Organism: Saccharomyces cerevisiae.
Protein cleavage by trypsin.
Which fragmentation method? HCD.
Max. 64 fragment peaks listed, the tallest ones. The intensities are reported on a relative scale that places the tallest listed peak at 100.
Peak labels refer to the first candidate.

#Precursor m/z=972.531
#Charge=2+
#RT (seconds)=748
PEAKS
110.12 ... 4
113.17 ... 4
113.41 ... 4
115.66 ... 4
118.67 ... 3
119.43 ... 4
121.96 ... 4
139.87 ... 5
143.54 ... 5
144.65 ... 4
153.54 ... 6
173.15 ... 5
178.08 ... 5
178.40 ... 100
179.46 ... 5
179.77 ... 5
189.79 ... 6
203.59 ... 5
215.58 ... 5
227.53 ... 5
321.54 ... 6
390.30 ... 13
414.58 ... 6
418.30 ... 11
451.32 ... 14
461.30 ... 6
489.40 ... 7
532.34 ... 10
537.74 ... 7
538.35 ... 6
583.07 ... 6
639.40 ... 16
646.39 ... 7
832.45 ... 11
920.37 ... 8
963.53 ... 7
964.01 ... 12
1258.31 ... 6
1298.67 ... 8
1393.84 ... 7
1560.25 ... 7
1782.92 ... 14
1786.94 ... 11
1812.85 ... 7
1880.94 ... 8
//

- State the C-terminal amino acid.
  K, that is, lysine.

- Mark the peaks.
  a1 = 390.30, b1 = 418.30, y1 = 451.32, b2 = 532.34, y2 = 538.35, y3 = 639.40, b3 = 646.39, b5 = 832.45, precursor-H2O 2+ = 963.53, precursor-NH3 2+ = 964.01, y10 = 1298.67

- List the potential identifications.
  1. [TMTpro]-LNNGESGTIDTSK[TMTpro], firm